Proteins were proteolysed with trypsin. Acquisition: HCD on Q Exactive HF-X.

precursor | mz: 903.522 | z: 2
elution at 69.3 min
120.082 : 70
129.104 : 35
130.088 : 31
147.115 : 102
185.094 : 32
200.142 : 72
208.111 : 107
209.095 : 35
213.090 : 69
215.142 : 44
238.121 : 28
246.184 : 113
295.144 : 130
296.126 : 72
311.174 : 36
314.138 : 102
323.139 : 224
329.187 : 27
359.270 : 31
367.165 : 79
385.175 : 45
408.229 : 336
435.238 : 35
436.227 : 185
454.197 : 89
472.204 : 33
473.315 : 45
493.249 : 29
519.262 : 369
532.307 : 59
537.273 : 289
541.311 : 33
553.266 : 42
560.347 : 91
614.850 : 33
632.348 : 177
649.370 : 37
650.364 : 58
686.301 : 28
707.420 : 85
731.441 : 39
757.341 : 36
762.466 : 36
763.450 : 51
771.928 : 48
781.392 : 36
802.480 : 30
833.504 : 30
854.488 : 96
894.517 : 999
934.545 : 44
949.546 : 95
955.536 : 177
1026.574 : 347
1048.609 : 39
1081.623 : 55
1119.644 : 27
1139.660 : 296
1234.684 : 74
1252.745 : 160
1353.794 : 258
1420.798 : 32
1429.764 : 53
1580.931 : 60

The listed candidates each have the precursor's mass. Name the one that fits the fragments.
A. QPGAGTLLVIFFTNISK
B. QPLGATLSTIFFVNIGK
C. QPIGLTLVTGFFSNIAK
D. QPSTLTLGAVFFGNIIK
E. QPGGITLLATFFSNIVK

Answer: E, QPGGITLLATFFSNIVK. b and y ions with a match: 2 for A, 2 for B, 4 for C, 2 for D and 13 for E.

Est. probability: 99%
Peak assignments:
* 147.115 = y1
* 246.184 = y2
* 359.270 = y3
* 473.315 = y4
* 560.347 = y5
* 707.420 = y6
* 854.488 = y7
* 955.536 = y8
* 1026.574 = y9
* 1139.660 = y10
* 1252.745 = y11
* 1353.794 = y12
* 1580.931 = y15
* 129.104 = y1-H2O
* 130.088 = y1-NH3
* 208.111 = b2-H2O
* 209.095 = b2-NH3
* 323.139 = b4-NH3
* 435.238 = b5-H2O
* 436.227 = b5-NH3
* 537.273 = b6-NH3
* 649.370 = b7-H2O
* 650.364 = b7-NH3
* 763.450 = b8-NH3
* 833.504 = b9-H2O
* 934.545 = b10-H2O
* 1081.623 = b11-H2O
* 1429.764 = b14-H2O
* 894.517 = precursor-H2O++
* 215.142 = IT internal
* 329.187 = GGIT internal
* 120.082 = imm. F